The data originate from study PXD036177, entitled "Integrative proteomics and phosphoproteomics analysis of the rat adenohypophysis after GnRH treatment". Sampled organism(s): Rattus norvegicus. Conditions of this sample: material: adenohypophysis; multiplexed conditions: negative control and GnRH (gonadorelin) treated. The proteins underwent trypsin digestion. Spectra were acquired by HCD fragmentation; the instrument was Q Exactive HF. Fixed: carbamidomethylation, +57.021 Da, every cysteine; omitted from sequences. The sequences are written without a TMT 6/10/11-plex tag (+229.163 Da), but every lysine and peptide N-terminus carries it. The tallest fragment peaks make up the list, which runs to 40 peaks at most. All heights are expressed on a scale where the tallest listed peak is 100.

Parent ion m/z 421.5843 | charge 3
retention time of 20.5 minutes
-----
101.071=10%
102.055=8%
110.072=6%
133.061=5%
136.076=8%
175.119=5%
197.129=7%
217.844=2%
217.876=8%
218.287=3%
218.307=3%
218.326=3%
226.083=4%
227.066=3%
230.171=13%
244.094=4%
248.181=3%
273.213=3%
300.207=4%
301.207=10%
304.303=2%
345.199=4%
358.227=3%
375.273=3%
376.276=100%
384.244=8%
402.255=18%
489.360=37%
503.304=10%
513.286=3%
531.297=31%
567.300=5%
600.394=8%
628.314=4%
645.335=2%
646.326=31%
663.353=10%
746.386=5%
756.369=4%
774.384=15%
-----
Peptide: ATEDQLK
Assignment confidence: firm
Chemical formula: C49[13C]8H97N11[15N]2O18
Theoretical neutral mass: 1261.7284 Da
Mass error: +2.1 ppm
Bonds covered: 6 of 6
Protein: Albumin (Alb, P02770)
Position in protein: 563-569
Order not shown by the fragments: none
Fragment assignments:
376.28	y1
489.36	y2
646.33	b4
531.30	b3
402.26	b2
774.38	b5
230.17	tag ion
301.21	b1
503.30	a3
101.07	imm. Q
384.24	b2-H2O
102.06	imm. E
600.39	y3-NH3
746.39	a5
756.37	b5-H2O
628.31	b4-H2O
244.09	internal DQ
273.21	a1
513.29	b3-H2O